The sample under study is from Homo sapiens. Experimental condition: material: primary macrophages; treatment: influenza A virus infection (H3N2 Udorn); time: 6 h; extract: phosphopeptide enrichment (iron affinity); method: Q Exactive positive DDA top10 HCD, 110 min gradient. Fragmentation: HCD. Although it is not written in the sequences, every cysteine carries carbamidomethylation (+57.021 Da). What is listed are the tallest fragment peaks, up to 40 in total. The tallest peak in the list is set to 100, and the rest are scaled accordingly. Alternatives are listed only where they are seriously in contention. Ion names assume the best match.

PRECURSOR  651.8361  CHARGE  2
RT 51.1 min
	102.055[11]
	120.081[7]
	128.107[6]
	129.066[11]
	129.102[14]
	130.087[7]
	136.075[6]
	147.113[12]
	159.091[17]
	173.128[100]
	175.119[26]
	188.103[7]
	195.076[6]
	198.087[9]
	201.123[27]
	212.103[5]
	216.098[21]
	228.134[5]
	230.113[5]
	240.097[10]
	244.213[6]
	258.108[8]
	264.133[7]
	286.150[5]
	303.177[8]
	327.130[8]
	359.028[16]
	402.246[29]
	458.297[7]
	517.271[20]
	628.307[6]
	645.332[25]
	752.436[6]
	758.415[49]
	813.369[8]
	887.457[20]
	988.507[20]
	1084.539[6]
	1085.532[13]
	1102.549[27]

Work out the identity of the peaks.
102.055	immonium E
173.128	a2
175.119	y1
188.103	internal-NT-CO
198.087	internal-NT-H2O
201.123	b2
216.098	internal-NT
228.134	internal-IN
286.150	y2-NH3
303.177	y2
402.246	y3
517.271	y4
628.307	y5-NH3
645.332	y5
758.415	y6
887.457	y7
988.507	y8
1084.539	y9-H2O
1102.549	y9

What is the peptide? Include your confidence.
1) SINTELQDVQR, probability 99%

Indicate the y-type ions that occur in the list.
y1, y2, y3, y4, y5, y6, y7, y8 and y9.

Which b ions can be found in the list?
b2.

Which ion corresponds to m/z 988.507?
The annotation at m/z 988.507 is y8, which stands for the last 8 residues (TELQDVQR), charge 1+.